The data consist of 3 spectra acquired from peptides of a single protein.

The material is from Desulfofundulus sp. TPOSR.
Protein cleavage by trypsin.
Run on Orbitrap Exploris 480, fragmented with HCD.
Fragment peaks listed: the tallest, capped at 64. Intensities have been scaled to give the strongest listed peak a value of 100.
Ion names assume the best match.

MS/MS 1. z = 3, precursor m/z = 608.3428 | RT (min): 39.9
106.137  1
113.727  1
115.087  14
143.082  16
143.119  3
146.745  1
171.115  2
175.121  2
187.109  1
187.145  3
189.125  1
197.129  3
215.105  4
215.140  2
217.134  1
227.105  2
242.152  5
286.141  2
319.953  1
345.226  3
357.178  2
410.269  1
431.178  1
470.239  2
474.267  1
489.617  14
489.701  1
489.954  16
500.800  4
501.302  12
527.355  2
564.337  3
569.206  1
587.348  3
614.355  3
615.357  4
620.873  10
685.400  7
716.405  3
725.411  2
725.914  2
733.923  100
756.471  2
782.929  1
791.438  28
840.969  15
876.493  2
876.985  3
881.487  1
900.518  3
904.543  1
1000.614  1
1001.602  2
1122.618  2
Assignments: y1+ +R = 175.121, y3+ +LG = 345.226, y4+ +E = 474.267, y5+ +L = 587.348, y6+ +E = 716.405, y8+ +AI = 900.518, y10++ +AR = 564.337, y11++ +I = 620.873, y12++ +E = 685.400, y13++ +P = 733.923, y14++ +D = 791.438, y15++ +V = 840.969, y16++ +A = 876.493, b2+ +AA = 143.082, b3+ +V = 242.152, b4+ +D = 357.178, y13-NH3++ = 725.411, y14-NH3++ = 782.929, a2+ = 115.087, int AV-CO = 143.119, int AV = 171.115, int VD-CO = 187.109, int VD = 215.105, int PE = 227.105, int AVD = 286.141, y13-NH3++ 13C = 725.914
ID: AAVDPEIARAIELELGR
Confidence in the match: 99%

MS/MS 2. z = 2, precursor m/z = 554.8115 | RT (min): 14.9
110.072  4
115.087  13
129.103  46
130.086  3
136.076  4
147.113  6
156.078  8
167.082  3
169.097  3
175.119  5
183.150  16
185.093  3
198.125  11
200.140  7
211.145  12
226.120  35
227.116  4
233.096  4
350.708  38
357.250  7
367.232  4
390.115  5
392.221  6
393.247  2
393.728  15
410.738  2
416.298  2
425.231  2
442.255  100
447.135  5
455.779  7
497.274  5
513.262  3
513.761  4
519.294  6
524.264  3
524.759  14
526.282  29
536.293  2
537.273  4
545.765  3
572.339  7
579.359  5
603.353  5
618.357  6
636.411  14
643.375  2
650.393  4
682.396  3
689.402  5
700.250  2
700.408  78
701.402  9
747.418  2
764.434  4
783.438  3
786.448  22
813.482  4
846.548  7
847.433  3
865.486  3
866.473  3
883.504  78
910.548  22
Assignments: y1+ +R = 175.119, y5+ = 519.294, y6+ +V = 618.357, y7+ +A = 689.402, y8+ +P = 786.448, y8++ = 393.728, y9+ +P = 883.504, y9++ = 442.255, b2+ +PQ = 226.120, y9-H2O+ = 865.486, y9-NH3+ = 866.473, y10-H2O++ = 497.274, a2+ = 198.125
ID: PQPPAVSSGIR
Confidence in the match: 99%

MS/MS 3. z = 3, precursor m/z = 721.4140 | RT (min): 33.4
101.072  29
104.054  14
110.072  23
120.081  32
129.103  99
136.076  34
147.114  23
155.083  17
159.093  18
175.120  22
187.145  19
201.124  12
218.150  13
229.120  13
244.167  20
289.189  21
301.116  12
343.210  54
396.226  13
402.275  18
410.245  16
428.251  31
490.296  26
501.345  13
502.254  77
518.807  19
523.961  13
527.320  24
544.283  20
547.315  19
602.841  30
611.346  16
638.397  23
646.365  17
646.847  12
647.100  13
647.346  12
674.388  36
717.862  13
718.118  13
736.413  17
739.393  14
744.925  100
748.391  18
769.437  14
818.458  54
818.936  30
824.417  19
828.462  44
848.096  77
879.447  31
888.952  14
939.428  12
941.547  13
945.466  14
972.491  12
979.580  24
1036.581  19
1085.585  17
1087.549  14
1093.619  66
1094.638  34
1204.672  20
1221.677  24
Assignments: y1+ +K = 147.114, y2+ +A = 218.150, y3+ +A = 289.189, y4+ +I = 402.275, y5+ +V = 501.345, y6+ +H = 638.397, y7+ +M = 769.437, y9+ +PL = 979.580, y9++ = 490.296, y10++ +G = 518.807, y11+ +G = 1093.619, y11++ = 547.315, y12+ +Q = 1221.677, y12++ = 611.346, y15++ +PGI = 744.925, y16++ +F = 818.458, b2+ +ID = 229.120, b4+ +KA = 428.251, b5+ +V = 527.320, b6+ +F = 674.388, b8+ +PG = 828.462, b9+ +I = 941.547, y1-H2O+ = 129.103, y12-NH3+ = 1204.672, y12-NH3++ = 602.841, y15-NH3++ = 736.413, b4-H2O+ = 410.245, a2+ = 201.124, int PG = 155.083, int PGIQ = 396.226, imm. Q = 101.072, imm. M = 104.054, imm. H = 110.072, imm. F = 120.081
ID: IDKAVFPGIQGGPLMHVIAAK
Confidence in the match: 99%

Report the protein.
Serine hydroxymethyltransferase (glyA, A0A1M6HMU9, Desulfofundulus thermosubterraneus).

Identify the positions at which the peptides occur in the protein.
AAVDPEIARAIELELGR (8-24), IDKAVFPGIQGGPLMHVIAAK (249-269), PQPPAVSSGIR (350-360).

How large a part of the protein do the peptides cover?
Residue count: 49 covered of 413 total (12%).